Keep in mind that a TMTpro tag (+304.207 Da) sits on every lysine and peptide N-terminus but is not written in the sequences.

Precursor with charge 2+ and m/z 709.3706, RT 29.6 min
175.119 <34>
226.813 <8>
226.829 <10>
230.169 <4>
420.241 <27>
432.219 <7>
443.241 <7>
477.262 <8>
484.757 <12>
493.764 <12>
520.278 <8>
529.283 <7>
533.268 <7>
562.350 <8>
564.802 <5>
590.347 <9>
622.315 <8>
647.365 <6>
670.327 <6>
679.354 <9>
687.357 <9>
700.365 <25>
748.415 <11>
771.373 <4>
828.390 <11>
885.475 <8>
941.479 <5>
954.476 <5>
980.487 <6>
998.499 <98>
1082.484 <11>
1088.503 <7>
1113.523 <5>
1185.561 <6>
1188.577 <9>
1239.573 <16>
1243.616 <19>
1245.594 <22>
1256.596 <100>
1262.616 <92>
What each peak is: 175.119: y1 +R, 432.219: y4 +AAD, 533.268: y5 +T, 670.327: y6 +H, 771.373: y7 +T, 828.390: y8 +G, 941.479: y9 +I, 998.499: y10 +G, 420.241: b1 +D, 477.262: b2 +G, 590.347: b3 +I, 647.365: b4 +G, 748.415: b5 +T, 885.475: b6 +H, 443.241: b6++, 493.764: b7++ +T, 529.283: b8++ +A, 564.802: b9++ +A, 1243.616: b10 +D, 622.315: b10++, 980.487: y10-H2O, 484.757: b7-H2O++, 520.278: b8-H2O++, 562.350: a3, 700.365: prec-H2O++
Plausible peptides:
1) DGIGTHTAADR (prob. 99%)
PTMs: only the fixed ones | Precursor error: -1.1 ppm | Explained intensity: 53% | Backbone bonds with an ion: 10 of 10 | From protein: Leucine dehydrogenase (Bd2028, Q6MLI1) | Position in protein: 333-343 | Species: Bdellovibrio bacteriovorus | Observed mass: 1416.727 Da | Order taken from the database: none

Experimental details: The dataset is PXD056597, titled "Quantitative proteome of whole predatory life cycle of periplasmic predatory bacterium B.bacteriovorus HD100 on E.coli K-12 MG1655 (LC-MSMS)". Sample organism: Bdellovibrio bacteriovorus HD100. Recorded for this sample: strain: HD100 and K-12 MG1655; material: cell pellet; genotype: wild type; medium: Ca/HEPES buffer. Proteins were digested with trypsin. Spectrometer: Orbitrap Fusion Lumos.